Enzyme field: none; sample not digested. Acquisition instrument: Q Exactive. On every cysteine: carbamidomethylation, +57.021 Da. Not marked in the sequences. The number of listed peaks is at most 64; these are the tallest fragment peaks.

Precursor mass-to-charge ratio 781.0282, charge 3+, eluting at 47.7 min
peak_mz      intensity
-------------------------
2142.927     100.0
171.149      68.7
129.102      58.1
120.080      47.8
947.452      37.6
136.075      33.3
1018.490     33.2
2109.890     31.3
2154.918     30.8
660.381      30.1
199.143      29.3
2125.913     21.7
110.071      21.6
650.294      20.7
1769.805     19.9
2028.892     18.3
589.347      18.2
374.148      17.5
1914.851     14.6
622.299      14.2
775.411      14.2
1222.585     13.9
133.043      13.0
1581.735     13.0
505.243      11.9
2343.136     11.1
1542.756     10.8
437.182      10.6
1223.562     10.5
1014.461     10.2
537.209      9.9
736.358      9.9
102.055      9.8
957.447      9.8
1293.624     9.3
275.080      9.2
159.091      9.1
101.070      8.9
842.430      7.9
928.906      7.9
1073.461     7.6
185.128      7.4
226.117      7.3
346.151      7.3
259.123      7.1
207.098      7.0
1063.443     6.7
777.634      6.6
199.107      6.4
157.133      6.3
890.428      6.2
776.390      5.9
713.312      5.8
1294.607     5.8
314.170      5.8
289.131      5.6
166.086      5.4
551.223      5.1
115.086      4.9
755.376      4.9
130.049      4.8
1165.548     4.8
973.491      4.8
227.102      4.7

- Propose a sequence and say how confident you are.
  #1 VVDNGSGMCKAGFAGDDAPRAVF (99%)

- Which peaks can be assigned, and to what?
  166.086  y1
589.347  y5
660.381  y6
775.411  y7
890.428  y8
947.452  y9
1018.490  y10
1165.548  y11
1222.585  y12
1293.624  y13
1581.735  y15
1769.805  y17
957.447  y19++
1014.461  y20++
2142.927  y21
199.143  b2
314.170  b3
2125.913  y21-NH3
1063.443  y21-NH3++
171.149  a2
289.131  internal-CK
120.080  immonium F
133.043  immonium C(cam)

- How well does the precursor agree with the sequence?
  Theoretical m/z 781.0282; mass error 0.0 ppm.

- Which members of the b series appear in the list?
  b2 and b3.

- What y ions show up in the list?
  y1, y5, y6, y7, y8, y9, y10, y11, y12, y13, y15, y17, y19, y20 and y21.

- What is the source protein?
  Actin, cytoplasmic 1 (Actb, P60710), residues 9 to 31.